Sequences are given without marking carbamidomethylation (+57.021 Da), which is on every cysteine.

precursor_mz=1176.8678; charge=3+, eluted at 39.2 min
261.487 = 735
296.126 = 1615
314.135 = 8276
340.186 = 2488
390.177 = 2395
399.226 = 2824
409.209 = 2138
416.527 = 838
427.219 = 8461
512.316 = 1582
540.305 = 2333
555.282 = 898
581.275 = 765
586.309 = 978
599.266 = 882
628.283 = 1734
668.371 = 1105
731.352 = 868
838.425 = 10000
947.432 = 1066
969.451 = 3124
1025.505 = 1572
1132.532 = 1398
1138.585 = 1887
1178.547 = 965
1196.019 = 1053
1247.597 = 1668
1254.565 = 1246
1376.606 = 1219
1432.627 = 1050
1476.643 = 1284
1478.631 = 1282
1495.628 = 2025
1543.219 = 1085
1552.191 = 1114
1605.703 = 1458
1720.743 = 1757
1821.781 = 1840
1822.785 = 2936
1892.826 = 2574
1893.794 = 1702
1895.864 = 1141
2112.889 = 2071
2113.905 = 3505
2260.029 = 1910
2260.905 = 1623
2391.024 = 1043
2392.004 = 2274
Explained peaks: 390.177: y3 +HYA, 628.283: y5 +TH, 838.425: y7 +PL, 969.451: y8 +M, 1132.532: y9 +Y, 1476.643: y12 +TEN, 1605.703: y13 +E, 1720.743: y14 +D, 1821.781: y15 +T, 1892.826: y16 +A, 2112.889: y18 +GY, 2391.024: y20 +MF, 1196.019: y20 2+, 314.135: b3 +SPE, 427.219: b4 +L, 540.305: b5 +I, 668.371: b7 +GA, 1025.505: b11, 1138.585: b12 +I, 296.126: b3-H2O, 409.209: b4-H2O, 399.226: a4, 340.186: internal-PEL, 586.309: internal-PLTHH, 1822.785: y15 13C, 2113.905: y18 13C
Candidates, best first:
- SPELIGAGDQGIMFGYATDETENYMPLTHHYA: 0.99
Modified residues: none
Elemental formula: C156H226N38O52S2
Monoisotopic mass: 3527.5650 Da
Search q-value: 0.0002
Neutral mass: 3527.582 Da
Residues the ladder does not order: S1-E3, G6-A7, G8-G11, M13-F14, G15-Y16, T21-N23, P26-L27, T28-H29, H30-A32

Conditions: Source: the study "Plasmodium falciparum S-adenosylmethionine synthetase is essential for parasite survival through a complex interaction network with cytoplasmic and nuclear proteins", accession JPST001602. The sample: organism: Plasmodium falciparum; strain: NF54; extract: streptavidin pull-down of biotinylated proteins; method: nanoLC-MS/MS Orbitrap Exploris 480 DDA positive mode. enzyme=trypsin. Peptide fragmentation: HCD.